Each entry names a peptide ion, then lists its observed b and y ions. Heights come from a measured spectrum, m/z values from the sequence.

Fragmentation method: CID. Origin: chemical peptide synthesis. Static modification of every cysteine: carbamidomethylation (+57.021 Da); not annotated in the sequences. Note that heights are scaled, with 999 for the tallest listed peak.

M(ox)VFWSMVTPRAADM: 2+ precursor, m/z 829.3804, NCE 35
247.1111 77 b2
265.0853 48 y2
381.1842 17 y7++
394.1795 128 b3
407.1595 15 y4
430.7184 15 y8++
496.2386 18 y9++
563.2606 142 y5
580.2588 172 b4
626.3043 120 b10++
632.7943 87 y11++
660.3134 999 y6
667.2908 158 b5
697.3414 292 b12++
706.3285 80 y12++
754.8549 809 b13++
755.8627 153 y13++
761.3610 934 y7
798.3314 590 b6
860.4294 285 y8
897.3997 368 b7
991.4700 236 y9
998.4474 544 b8
1078.5020 369 y10
1095.5002 85 b9
1251.6013 13 b10
1264.5813 284 y11
1322.6384 17 b11
1393.6755 49 b12
1411.6497 92 y12
1508.7025 32 b13

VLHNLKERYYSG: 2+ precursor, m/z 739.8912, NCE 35
213.1598 7 b2
326.1347 5 y3
350.2187 129 b3
353.2239 14 b6++
387.6745 1 y6++
464.2616 63 b4
489.1980 12 y4
495.7958 28 b8++
508.2640 16 y8++
565.2855 61 y9++
577.3275 245 b9++
577.3456 245 b5
633.8149 999 y10++
645.2991 267 y5
658.8591 700 b10++
690.3569 137 y11++
702.3751 293 b11++
705.4406 132 b6
774.3417 166 y6
834.4832 32 b7
902.4366 230 y7
990.5844 40 b8
1015.5208 108 y8
1129.5636 195 y9
1153.6477 25 b9
1266.6226 46 y10
1316.7109 2 b10

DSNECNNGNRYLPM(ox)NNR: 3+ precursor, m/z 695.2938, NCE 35
202.1060 2 y3++
203.0663 5 b2
289.1619 6 y2
317.1092 9 b3
324.1501 143 y5++
380.6922 17 y6++
403.2048 21 y3
446.1518 53 b4
462.2238 5 y7++
540.2744 32 y8++
550.2402 16 y4
581.2205 38 b10++
597.2958 44 y9++
606.1824 38 b5
625.8066 116 y10++
647.2930 999 y5
662.7522 158 b11++
682.8281 47 y11++
719.2943 433 b12++
720.2253 69 b6
739.8495 176 y12++
760.3770 89 y6
767.8206 4 b13++
819.8648 459 y13++
834.2682 23 b7
841.3383 10 b14++
884.3861 236 y14++
891.2897 5 b8
923.4404 45 y7
941.4076 142 y15++
955.3812 5 b16++
1005.3326 5 b9
1079.5415 1 y8
1161.4337 5 b10
1193.5844 1 y9
1324.4971 8 b11
1437.5812 30 b12

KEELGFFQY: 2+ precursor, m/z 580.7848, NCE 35
182.0812 233 y1
258.1448 27 b2
279.1501 1 b5++
310.1397 211 y2
387.1874 134 b3
426.2185 118 b7++
457.2082 553 y3
490.2478 408 b8++
500.2715 408 b4
557.2930 180 b5
604.2766 89 y4
661.2980 244 y5
704.3614 999 b6
774.3821 177 y6
851.4298 625 b7
903.4247 35 y7
979.4883 980 b8
1032.4673 7 y8

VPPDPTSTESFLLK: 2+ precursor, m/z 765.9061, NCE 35
260.1969 3 y2
294.1812 3 b3
373.2809 3 y3
409.2082 72 b4
419.2395 1 y7++
506.2609 6 b5
513.2793 1 y9++
520.3494 3 y4
561.8057 42 y10++
607.3086 13 b6
607.3813 13 y5
619.3192 5 y11++
667.8455 151 y12++
694.3406 4 b7
716.3719 999 y13++
736.4240 7 y6
795.3883 1 b8
837.4716 6 y7
924.4309 14 b9
924.5037 14 y8
1011.4630 2 b10
1025.5514 8 y9
1122.6041 268 y10
1158.5314 4 b11
1237.6311 13 y11
1271.6154 10 b12
1334.6838 310 y12
1384.6995 14 b13
1431.7366 2 y13

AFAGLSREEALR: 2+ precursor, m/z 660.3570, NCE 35
219.1128 227 b2
288.2030 71 y2
290.1499 59 b3
347.1714 83 b4
359.2401 936 y3
387.2169 86 y6++
430.7329 39 y7++
460.2554 57 b5
481.2405 46 b9++
487.2749 70 y8++
488.2827 765 y4
515.7856 166 y9++
516.7591 51 b10++
547.2875 27 b6
551.3042 255 y10++
573.3011 40 b11++
617.3253 412 y5
624.8384 111 y11++
703.3886 218 b7
773.4265 12 y6
832.4312 516 b8
860.4584 65 y7
961.4738 999 b9
973.5425 13 y8
1030.5640 17 y9
1032.5109 444 b10
1101.6011 45 y10
1145.5950 931 b11

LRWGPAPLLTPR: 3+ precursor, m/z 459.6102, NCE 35
136.5895 1 y2++
175.1190 5 y1
187.1133 7 y3++
243.6554 23 y4++
257.1502 1 b4++
270.1924 9 b2
272.1717 41 y2
300.1974 3 y5++
305.6766 8 b5++
341.1952 265 b6++
348.7238 999 y6++
373.2194 247 y3
384.2423 19 y7++
389.7216 271 b7++
432.7687 140 y8++
446.2636 499 b8++
456.2718 1 b3
486.3035 267 y4
502.8056 488 b9++
513.2932 4 b4
553.3295 65 b10++
554.3191 28 y10++
599.3875 84 y5
610.3460 1 b5
632.3697 30 y11++
681.3831 436 b6
696.4403 135 y6
767.4774 4 y7
778.4359 5 b7
891.5200 24 b8
1004.6040 1 b9

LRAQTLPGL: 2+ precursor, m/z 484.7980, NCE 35
189.1234 7 y2
270.1924 7 b2
285.6715 2 b5++
286.1761 823 y3
341.2296 1 b3
342.2136 6 b6++
390.7400 35 b7++
399.2602 26 y4
419.2507 28 b8++
428.2560 2 y8++
469.2881 15 b4
500.3079 5 y5
570.3358 25 b5
628.3665 1 y6
683.4199 999 b6
699.4036 10 y7
780.4727 1 b7
837.4941 10 b8
855.5047 2 y8

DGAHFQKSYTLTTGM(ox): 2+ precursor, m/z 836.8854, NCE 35
244.0928 2 b3
324.1224 198 y3
381.1517 143 b4
392.6905 2 b7++
425.1701 330 y4
436.2065 5 b8++
509.2497 6 y9++
517.7382 11 b9++
528.2201 195 b5
538.2542 161 y5
568.2620 26 b10++
573.2790 12 y10++
624.8040 60 b11++
639.3018 197 y6
656.2787 343 b6
675.3279 113 b12++
715.3427 339 y12++
725.8517 279 b13++
754.3624 203 b14++
779.3719 999 y14++
784.3737 241 b7
802.3651 79 y7
871.4057 80 b8
889.3972 90 y8
1017.4921 236 y9
1034.4690 291 b9
1135.5167 265 b10
1145.5507 143 y10
1248.6007 988 b11
1292.6191 209 y11
1349.6484 459 b12
1429.6780 6 y12
1450.6962 84 b13
1507.7175 46 b14